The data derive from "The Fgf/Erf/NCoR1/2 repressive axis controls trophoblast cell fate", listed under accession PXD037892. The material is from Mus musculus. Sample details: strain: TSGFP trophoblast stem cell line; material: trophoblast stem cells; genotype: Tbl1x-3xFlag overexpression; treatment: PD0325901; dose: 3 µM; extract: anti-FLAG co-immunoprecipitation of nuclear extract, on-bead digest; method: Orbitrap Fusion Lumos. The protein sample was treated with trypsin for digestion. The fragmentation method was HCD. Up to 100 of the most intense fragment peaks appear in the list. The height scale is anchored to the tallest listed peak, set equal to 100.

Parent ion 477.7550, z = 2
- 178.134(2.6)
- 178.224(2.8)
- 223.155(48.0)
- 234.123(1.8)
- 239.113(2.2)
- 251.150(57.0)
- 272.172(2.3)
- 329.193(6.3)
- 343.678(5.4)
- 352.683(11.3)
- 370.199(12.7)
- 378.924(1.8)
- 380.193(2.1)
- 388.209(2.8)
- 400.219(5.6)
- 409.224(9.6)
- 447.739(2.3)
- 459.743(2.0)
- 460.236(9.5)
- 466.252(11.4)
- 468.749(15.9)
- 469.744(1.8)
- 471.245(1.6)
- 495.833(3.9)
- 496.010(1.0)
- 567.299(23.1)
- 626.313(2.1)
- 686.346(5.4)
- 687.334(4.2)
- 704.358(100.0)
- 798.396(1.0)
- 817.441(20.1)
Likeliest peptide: HLHTHGPR
Probability correct: 99%
Formula: C41H63N17O10
Theoretical neutral mass: 953.4944 Da
Intensity explained: 91%
Bond coverage: 6 of 7
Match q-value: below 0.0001
Protein's organism: Mus musculus
Residues whose order the peaks leave open: P7-R8
Peak annotations: 272.17 -> y2 | 329.19 -> y3 | 466.25 -> y4 | 567.30 -> y5 | 704.36 -> y6 | 352.68 -> y6++ | 817.44 -> y7 | 409.22 -> y7++ | 251.15 -> b2 | 388.21 -> b3 | 626.31 -> b5 | 686.35 -> y6-H2O | 687.33 -> y6-NH3 | 343.68 -> y6-H2O++ | 400.22 -> y7-H2O++ | 370.20 -> b3-H2O | 471.25 -> b4-H2O | 223.16 -> a2 | 468.75 -> parent-H2O++ | 239.11 -> int. HT